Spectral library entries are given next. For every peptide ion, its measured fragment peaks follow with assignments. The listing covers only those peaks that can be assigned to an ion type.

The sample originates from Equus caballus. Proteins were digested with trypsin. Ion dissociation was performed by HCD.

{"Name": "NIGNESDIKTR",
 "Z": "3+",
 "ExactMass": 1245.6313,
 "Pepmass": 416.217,
 "Mz": [158.0927, 171.1124, 172.0718, 175.1187, 200.1394, 259.1770, 276.1662, 404.2619, 481.7564, 517.3483, 632.3708, 719.4066, 848.4573],
 "abundance": [12, 9, 17, 100, 86, 11, 56, 47, 12, 33, 10, 31, 12],
 "ion": ["y1-NH3+", "internal IG", "internal GN", "y1+", "a2+", "y4++", "y2+", "y3+", "y8++", "y4+", "y5+", "y6+", "y7+"]}
Conf.: confident, 98%

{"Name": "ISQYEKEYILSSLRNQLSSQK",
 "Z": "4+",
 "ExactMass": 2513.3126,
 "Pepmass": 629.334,
 "Mz": [147.1127, 173.1283, 201.1233, 216.0977, 257.1603, 258.1446, 265.1182, 293.1117, 362.2032, 449.2353, 580.8218, 624.3375, 680.8792, 801.0844, 818.9471, 878.4204, 947.5186, 1041.4810, 1247.6674],
 "abundance": [68, 65, 51, 78, 20, 41, 24, 30, 37, 41, 26, 100, 88, 23, 27, 34, 23, 35, 22],
 "ion": ["y1+", "a2+", "b2+", "internal SQ", "y2-H2O+", "y2-NH3+", "internal YE-CO", "internal YE", "y3+", "y4+", "y10++", "y11++", "y12++", "y20+++", "y14++", "b7+", "y16++", "b8+", "y11+"]}
Conf.: confident, 99%

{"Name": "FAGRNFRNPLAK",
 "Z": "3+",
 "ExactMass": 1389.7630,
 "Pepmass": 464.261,
 "Mz": [147.1129, 183.1494, 191.1180, 200.1397, 211.1443, 218.1502, 219.1130, 425.2279, 473.7366, 482.2492, 522.2643, 530.7766, 587.3201, 613.8432, 622.3569, 832.4194, 946.4662],
 "abundance": [24, 7, 17, 4, 3, 12, 7, 25, 11, 100, 6, 16, 19, 5, 5, 5, 21],
 "ion": ["y1+", "internal PL-CO", "a2+", "y2-H2O+", "internal PL", "y2+", "b2+", "b7++", "b8-NH3++", "b8++", "b9-NH3++", "b9++", "b10++", "y11-NH3++", "y11++", "b7-NH3+", "b8-NH3+"]}
Conf.: confident, 99%

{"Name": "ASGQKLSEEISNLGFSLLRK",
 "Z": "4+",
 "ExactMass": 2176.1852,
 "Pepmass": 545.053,
 "Mz": [147.1127, 159.0763, 171.1128, 173.1282, 186.0877, 200.1392, 201.1229, 202.0820, 228.1343, 303.2124, 346.1250, 410.7567, 416.2981, 529.3802, 567.8340, 616.4143, 763.4829, 820.5036, 930.4521, 933.5874, 1047.6218, 1134.6630],
 "abundance": [9, 21, 8, 8, 8, 10, 18, 27, 7, 8, 7, 10, 13, 12, 16, 40, 26, 100, 12, 20, 9, 18],
 "ion": ["y1+", "b2+", "internal LG", "internal LS-CO", "internal GQ", "y3-NH3++", "internal LS", "internal SN", "internal NL", "y2+", "internal SEE", "y7++", "y3+", "y4+", "y10++", "y5+", "y6+", "y7+", "b9+", "y8+", "y9+", "y10+"]}
Conf.: confident, 99%